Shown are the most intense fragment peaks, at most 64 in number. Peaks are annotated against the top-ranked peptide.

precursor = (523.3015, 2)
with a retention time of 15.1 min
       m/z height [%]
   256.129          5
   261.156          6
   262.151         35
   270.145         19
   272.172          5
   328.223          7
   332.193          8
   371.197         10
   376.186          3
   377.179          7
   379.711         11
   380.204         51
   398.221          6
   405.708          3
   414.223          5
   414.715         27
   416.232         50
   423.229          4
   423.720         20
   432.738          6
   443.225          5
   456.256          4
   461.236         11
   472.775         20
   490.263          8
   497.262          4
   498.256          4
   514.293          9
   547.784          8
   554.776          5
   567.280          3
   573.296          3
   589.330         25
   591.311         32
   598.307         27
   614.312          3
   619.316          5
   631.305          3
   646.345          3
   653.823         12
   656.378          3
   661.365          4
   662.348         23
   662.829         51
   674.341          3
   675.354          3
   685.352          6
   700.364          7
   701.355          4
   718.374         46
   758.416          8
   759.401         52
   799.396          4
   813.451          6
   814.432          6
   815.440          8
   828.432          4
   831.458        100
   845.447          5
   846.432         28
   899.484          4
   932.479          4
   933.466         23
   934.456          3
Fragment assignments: 332.19 y3 +NAK; 461.24 y4 +E; 589.33 y5 +K; 718.37 y6 +E; 831.46 y7 +L; 416.23 y7++; 472.78 y8++ +L; 328.22 b3 +TLL; 899.48 b8; 443.23 y4-H2O; 700.36 y6-H2O; 813.45 y7-H2O; 814.43 y7-NH3; 514.29 p-H2O++
Rank 1: TLLEKENAK
Estimated confidence: high
Monoisotopic mass: 1044.5815 Da
Mass error: +6.6 ppm
Intensity explained: 34%
Organism: Myxococcus xanthus
Neutral mass: 1044.588 Da
Peptide ends: one end was not made by the enzyme
Stretches of unproven order: N7-A8

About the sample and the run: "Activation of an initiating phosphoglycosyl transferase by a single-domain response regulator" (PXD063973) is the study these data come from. The sample analysed here came from Myxococcus xanthus DK 1622. Proteolysis: trypsin. For these measurements the instrument was Orbitrap Exploris 480 and fragmentation was done by HCD.